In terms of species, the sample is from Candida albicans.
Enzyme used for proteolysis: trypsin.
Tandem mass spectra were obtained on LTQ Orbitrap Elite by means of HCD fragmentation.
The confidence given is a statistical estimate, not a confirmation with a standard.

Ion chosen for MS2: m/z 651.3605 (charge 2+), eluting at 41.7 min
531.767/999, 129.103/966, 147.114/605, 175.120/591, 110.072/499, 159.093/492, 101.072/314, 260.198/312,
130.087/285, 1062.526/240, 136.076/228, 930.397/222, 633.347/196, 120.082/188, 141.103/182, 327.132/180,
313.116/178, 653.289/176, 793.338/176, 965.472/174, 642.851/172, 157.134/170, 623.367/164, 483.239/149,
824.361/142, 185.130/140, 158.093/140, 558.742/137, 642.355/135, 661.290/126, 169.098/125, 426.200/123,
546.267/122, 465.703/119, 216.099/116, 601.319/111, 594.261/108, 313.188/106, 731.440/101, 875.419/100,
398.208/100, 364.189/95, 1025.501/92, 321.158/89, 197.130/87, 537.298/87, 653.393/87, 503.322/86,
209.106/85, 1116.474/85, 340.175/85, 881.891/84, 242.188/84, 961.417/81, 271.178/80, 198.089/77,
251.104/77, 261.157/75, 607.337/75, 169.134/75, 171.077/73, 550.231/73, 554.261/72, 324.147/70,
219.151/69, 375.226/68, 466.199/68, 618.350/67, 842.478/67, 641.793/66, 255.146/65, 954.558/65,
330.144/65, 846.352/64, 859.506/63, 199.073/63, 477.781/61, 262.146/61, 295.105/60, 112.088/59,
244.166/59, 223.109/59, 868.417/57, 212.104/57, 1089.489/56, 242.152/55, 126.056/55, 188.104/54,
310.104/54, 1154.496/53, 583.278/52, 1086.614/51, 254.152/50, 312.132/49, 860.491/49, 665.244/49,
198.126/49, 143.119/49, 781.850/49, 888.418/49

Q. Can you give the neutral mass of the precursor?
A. The calculation (m/z − 1.00728) × 2 returns 1300.706 Da.

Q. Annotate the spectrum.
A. 101.072 [a1], 129.103 [y1-H2O], 130.087 [y1-NH3], 147.114 [y1], 188.104 [a2], 198.089 [b2-H2O], 199.073 [b2-NH3], 216.099 [b2], 242.188 [y2-H2O], 260.198 [y2], 312.132 [b3-H2O], 313.116 [b3-NH3], 330.144 [b3], 375.226 [y3], 426.200 [b4-NH3], 503.322 [y4], 554.261 [b5-NH3], 601.319 [y5-NH3], 618.350 [y5], 642.355 [parent-H2O(2+)], 642.851 [parent-NH3(2+)], 731.440 [y6], 1025.501 [b9-NH3], 1086.614 [y9]

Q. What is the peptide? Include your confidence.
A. QSNLQLDKDIK
Estimated probability: 99%